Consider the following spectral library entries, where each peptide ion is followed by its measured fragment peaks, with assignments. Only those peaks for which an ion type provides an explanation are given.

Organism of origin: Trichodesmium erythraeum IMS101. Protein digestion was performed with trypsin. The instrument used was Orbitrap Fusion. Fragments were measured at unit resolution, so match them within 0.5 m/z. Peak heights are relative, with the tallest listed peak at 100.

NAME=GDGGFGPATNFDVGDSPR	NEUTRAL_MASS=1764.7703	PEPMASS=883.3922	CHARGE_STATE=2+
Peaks
175.11,17 (y1+);
255.09,17 (y2-NH3+);
271.94,26 (y2+);
287.18,20 (b4+);
359.11,100 (y3+);
473.01,23 (b6-H2O+);
491.09,17 (b6+);
531.21,89 (y5+);
630.27,75 (y6+);
638.39,20 (y12++);
744.99,85 (y7+);
892.29,17 (y8+);
1006.26,27 (y9+);
1107.35,55 (y10+);
1275.61,34 (y12+);
1276.52,22 (y12+ isotope)
Certainty: near certain

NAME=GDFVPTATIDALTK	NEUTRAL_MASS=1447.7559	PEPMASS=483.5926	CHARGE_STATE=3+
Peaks
147.11,18 (y1+);
173.07,31 (b2+);
181.10,23 (y3++);
248.14,54 (y2+);
274.08,22 (y5++);
302.06,5 (b3-H2O+);
320.06,52 (b3+);
343.15,8 (y3-H2O+);
361.23,23 (y3+);
362.17,5 (y3+ isotope);
391.14,12 (a4+);
401.11,30 (b4-H2O+);
402.11,8 (b4-H2O+ isotope);
414.23,5 (y4-H2O+);
419.13,14 (b4+);
432.21,47 (y4+);
433.21,12 (y4+ isotope);
515.68,6 (y10++);
516.19,11 (b5+);
529.20,8 (y5-H2O+);
547.23,100 (y5+);
548.20,28 (y5+ isotope);
599.17,11 (b6-H2O+);
642.28,6 (y6-H2O+);
660.29,41 (y6+);
661.27,14 (y6+ isotope);
670.24,6 (b7-H2O+);
761.33,46 (y7+);
762.30,18 (y7+ isotope);
832.36,39 (y8+);
833.38,14 (y8+ isotope);
933.42,28 (y9+);
934.41,12 (y9+ isotope)
Certainty: near certain

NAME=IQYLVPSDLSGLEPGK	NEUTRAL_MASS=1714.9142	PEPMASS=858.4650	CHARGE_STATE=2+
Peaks
136.00,3 (imm(Y));
204.10,4 (y2+);
225.07,12 (b2-NH3+);
242.07,69 (b2+);
301.17,34 (y3+);
387.09,7 (b3-H2O+);
388.08,10 (b3-NH3+);
405.14,76 (b3+);
406.14,13 (b3+ isotope);
412.17,16 (y4-H2O+);
430.17,11 (y4+);
490.17,8 (a4+);
500.18,8 (b4-H2O+);
518.20,14 (b4+);
543.27,3 (y5+);
550.18,4 (y11++);
589.24,4 (a5+);
600.26,12 (y6+ or b5-NH3+);
617.23,4 (b5+);
670.22,11 (y7-NH3+);
671.24,4 (y7-NH3+ isotope);
687.29,13 (y7+);
688.25,4 (y7+ isotope);
849.39,6 (precursor-H2O++);
915.42,5 (y9+);
1081.43,11 (y11-H2O+);
1099.47,100 (y11+);
1100.43,48 (y11+ isotope);
1198.52,20 (y12+);
1199.53,10 (y12+ isotope);
1311.59,5 (y13+);
1312.61,4 (y13+ isotope);
1474.66,6 (y14+);
1475.60,5 (y14+ isotope)
Certainty: near certain

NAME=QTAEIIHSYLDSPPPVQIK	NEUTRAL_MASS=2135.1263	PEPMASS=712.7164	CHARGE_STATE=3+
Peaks
136.02,11 (imm(Y));
147.06,12 (y1+);
212.08,8 (b2-H2O+);
213.02,14 (b2-NH3+);
341.11,15 (y6++);
370.19,9 (y3-H2O+);
371.16,12 (y3-NH3+);
388.15,17 (y3+);
389.65,21 (y7++);
397.17,9 (b7++);
413.05,22 (b4-NH3+);
525.18,18 (b5-H2O+);
584.27,38 (y5+);
585.28,13 (y5+ isotope);
638.28,18 (b6-H2O+);
681.32,100 (y6+);
682.32,51 (y6+ isotope);
776.27,13 (b7-NH3+);
777.30,9 (b7-NH3+ isotope);
778.39,82 (y7+);
779.43,42 (y7+ isotope);
863.31,16 (b8-NH3+);
864.34,10 (b8-NH3+ isotope);
865.41,24 (y8+);
866.40,16 (y8+ isotope);
980.41,18 (y9+);
1026.36,8 (b9-NH3+);
1093.55,10 (y10+);
1256.53,10 (y11+);
1343.62,9 (y12+)
Certainty: near certain

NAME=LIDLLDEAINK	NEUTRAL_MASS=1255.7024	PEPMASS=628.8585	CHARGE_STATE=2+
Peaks
147.05,4 (y1+);
199.18,100 (a2+);
209.06,3 (b2-H2O+);
227.09,30 (b2+);
243.10,3 (y2-H2O+);
244.07,8 (y2-NH3+);
261.06,30 (y2+);
314.10,3 (a3+);
324.09,3 (b3-H2O+);
342.16,55 (b3+);
374.16,16 (y3+);
375.18,3 (y3+ isotope);
427.25,8 (a4+);
445.19,20 (y4+);
446.22,4 (y4+ isotope);
455.16,7 (b4+);
550.17,3 (b5-H2O+);
568.21,4 (b5+);
574.20,17 (y5+);
575.21,6 (y5+ isotope);
655.28,2 (a6+);
689.24,29 (y6+);
802.31,34 (y7+);
915.42,16 (y8+);
916.38,4 (y8+ isotope);
1013.42,5 (y9-NH3+);
1030.43,58 (y9+);
1031.40,21 (y9+ isotope);
1143.50,5 (y10+)
Certainty: near certain